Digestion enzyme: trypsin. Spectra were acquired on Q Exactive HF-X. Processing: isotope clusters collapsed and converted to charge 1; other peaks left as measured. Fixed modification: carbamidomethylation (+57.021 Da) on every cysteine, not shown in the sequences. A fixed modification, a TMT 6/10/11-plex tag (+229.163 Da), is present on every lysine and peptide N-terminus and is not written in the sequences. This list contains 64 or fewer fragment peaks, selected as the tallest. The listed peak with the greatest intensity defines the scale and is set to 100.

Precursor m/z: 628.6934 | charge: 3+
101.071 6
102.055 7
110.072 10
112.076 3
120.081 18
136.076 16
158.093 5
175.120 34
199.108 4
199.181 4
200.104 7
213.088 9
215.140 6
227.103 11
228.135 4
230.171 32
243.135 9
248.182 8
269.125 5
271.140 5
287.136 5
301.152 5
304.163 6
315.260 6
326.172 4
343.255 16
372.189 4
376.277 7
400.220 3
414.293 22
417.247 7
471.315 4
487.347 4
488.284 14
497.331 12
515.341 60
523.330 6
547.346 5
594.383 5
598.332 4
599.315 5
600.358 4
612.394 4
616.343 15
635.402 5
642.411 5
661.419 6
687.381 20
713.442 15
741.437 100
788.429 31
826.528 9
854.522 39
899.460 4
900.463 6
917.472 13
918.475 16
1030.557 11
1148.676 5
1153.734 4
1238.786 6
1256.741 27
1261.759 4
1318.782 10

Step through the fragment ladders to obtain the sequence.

At charge 3+, a precursor m/z of 628.6934 gives a neutral mass of 1883.058 Da.

Start at 19.018 (water plus a proton) and follow the y series from the C-terminus:
y1 175.120: +156.102 = R
y2 304.163: +129.043 = E
y3 417.247: +113.084 = L/I
y4 488.284: +71.037 = A
y5 616.343: +128.059 = Q
y6 687.381: +71.038 = A
y7 788.429: +101.048 = T
y8 917.472: +129.043 = E
y9 1030.557: +113.085 = L/I
Step from the last y ion to MH+: 853.51 = residues left unassigned

b-ion series, N-terminus onward, starting at 1.007 (a proton):
b1 343.255: +342.248 = L/I with the terminal +229.16
b2 414.293: +71.038 = A
b3 515.341: +101.048 = T
b4 612.394: +97.053 = P
b5 741.437: +129.043 = E
b6 854.522: +113.085 = L/I

Assigned peptide LATPELLETAQALER, theoretical mass 1883.057 Da. Telling L from I takes more than these masses.

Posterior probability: 0.99
Fragment assignments:
- b5, 741.437
- b3, 515.341
- b6, 854.522
- y1, 175.120
- intact tag, 230.171
- y7, 788.429
- b2, 414.293
- y6, 687.381
- b1, 343.255
- y5, 616.343
- a5, 713.442
- y4, 488.284
- y8, 917.472
- b3-H2O, 497.331
- PE internal, 227.103
- y9, 1030.557
- a6, 826.528
- EL internal, 243.135
- y3, 417.247
- imm(E), 102.055
- AQ internal, 200.104
- imm(Q), 101.071
- EL-CO internal, 215.140
- a1, 315.260
- y2, 304.163
- y1-NH3, 158.093
- AQA internal, 271.140
- b4-H2O, 594.383
- y2-NH3, 287.136
- y5-NH3, 599.315
- TAQ internal, 301.152
- y8-H2O, 899.460
- a3, 487.347
- TP internal, 199.108
- b4, 612.394
- TAQA internal, 372.189
- y5-H2O, 598.332
- y3-NH3, 400.220